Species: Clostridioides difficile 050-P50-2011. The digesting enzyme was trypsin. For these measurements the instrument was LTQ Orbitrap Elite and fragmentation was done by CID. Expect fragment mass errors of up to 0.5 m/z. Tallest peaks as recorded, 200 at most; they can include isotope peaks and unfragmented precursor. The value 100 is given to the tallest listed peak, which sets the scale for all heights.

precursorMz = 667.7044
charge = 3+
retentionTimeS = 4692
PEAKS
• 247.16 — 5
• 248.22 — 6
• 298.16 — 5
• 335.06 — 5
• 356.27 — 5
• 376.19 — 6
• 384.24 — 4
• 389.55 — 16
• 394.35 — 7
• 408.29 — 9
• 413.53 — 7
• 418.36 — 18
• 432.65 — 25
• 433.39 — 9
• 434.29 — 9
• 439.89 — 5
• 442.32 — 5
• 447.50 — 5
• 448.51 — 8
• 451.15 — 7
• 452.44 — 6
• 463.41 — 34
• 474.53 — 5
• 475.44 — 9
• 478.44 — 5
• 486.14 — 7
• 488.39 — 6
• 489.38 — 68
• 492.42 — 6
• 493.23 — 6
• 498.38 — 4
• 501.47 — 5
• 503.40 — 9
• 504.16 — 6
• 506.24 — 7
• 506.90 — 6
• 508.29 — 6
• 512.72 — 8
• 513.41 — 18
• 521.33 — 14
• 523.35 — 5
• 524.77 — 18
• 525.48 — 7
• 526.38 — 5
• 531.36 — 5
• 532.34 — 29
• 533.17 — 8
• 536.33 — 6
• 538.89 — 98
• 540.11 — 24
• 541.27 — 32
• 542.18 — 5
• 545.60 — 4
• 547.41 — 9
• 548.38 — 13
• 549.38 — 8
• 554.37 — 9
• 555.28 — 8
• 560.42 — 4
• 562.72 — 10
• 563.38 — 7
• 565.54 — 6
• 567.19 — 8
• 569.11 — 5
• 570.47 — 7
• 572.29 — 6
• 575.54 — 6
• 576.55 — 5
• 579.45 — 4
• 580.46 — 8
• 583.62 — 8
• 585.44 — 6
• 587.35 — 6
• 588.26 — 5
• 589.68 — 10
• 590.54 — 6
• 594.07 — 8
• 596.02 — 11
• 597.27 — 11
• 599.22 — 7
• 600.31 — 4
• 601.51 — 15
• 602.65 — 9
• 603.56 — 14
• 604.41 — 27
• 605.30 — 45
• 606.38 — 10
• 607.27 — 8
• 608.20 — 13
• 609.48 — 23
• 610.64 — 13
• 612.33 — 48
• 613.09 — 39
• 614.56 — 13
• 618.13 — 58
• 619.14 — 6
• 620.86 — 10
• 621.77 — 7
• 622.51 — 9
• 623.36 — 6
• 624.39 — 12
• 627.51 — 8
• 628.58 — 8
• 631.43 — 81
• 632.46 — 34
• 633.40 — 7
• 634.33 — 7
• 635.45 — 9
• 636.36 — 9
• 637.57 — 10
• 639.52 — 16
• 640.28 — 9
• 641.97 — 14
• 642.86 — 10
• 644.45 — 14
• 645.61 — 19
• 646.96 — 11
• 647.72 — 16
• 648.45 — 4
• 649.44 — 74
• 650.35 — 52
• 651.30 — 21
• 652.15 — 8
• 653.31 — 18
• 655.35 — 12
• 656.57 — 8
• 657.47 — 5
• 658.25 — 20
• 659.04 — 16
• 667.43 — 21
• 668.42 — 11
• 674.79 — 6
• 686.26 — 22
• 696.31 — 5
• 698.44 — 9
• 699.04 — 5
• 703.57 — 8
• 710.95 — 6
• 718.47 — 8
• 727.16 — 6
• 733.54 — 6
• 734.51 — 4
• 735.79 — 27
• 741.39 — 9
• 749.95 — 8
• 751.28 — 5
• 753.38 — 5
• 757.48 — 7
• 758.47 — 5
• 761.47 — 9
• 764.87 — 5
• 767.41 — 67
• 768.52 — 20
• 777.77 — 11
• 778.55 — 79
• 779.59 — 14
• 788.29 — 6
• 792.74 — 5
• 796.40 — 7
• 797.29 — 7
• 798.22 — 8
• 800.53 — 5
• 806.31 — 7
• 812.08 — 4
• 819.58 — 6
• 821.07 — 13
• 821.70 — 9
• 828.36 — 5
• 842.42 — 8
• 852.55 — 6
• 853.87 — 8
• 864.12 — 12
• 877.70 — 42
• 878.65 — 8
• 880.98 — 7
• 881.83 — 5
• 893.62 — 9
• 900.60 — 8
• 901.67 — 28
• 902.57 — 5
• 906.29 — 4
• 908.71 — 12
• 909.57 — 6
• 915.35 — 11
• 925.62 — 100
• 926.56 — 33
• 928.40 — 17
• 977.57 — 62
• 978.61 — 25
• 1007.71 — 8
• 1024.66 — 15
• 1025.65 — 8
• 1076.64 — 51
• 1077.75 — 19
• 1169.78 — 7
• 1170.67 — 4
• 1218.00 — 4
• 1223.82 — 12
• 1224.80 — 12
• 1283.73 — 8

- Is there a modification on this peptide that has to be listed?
  Yes, the peptide bears oxidation on M2 and oxidation on M5.

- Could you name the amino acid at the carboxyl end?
  Lysine (K)

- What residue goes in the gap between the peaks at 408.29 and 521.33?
  Delta = 113.04; match: leucine or isoleucine (L/I) (residue mass 113.08).

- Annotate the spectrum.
  248.22 y_2+; 408.29 b_3+; 418.36 y_4+; 463.41 y_8++; 489.38 b_8++; 521.33 b_4+; 532.34 y_5+; 533.17 y_5+ isotope; 538.89 b_9++; 612.33 b_10++; 618.13 y_11++; 631.43 y_6+; 632.46 y_6+ isotope; 761.47 y_7-NH3+; 767.41 b_6+; 768.52 b_6+ isotope; 778.55 y_7+; 779.59 y_7+ isotope; 821.07 b_14++; 877.70 b_15++; 925.62 y_8+; 926.56 y_8+ isotope; 977.57 b_8+; 978.61 b_8+ isotope; 1024.66 y_9+; 1025.65 y_9+ isotope; 1076.64 b_9+; 1077.75 b_9+ isotope

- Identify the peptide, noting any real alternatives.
  FM[Oxidation]LIM[Oxidation]VPLVFFVNGITK
Confidence in the match: 99%

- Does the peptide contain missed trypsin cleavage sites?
  The peptide contains none.

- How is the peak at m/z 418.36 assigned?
  The peak at m/z 418.36 is y_4+: the last 4 residues (GITK), charge 1+.

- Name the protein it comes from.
  Magnesium-transporting ATPase, P-type 1 (mgtA_1, A0AAX3GZ15), residues 289 to 305 (other genes whose proteins hold it: 2).

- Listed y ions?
  y2, y4, y5, y6, y7, y8, y9 and y11.